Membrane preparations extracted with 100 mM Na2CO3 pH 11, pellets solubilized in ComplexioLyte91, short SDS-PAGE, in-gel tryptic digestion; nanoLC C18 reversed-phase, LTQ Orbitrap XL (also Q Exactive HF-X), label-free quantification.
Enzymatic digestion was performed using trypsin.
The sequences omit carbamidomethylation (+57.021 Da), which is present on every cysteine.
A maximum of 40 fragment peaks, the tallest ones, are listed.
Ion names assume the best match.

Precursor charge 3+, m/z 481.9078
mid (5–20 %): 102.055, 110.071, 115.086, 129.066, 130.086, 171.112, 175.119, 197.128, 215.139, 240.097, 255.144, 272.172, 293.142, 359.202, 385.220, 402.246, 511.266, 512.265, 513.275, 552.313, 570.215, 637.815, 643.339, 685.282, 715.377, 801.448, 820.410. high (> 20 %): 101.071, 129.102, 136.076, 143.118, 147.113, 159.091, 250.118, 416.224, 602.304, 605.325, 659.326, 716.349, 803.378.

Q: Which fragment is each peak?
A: 101.071 Q immonium, 159.091 W immonium, 175.119 y1, 255.144 y2-NH3, 272.172 y2, 293.142 y5-NH3 2+, 359.202 y3, 385.220 b3, 416.224 y4, 513.275 b4, 602.304 y5, 659.326 y6, 716.349 y7, 803.378 y8

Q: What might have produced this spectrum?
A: KQQQQSGGWGSPR, 99%

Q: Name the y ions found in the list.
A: y1, y2, y3, y4, y5, y6, y7 and y8.

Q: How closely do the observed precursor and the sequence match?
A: +0.1 ppm, based on a calculated m/z of 481.9078.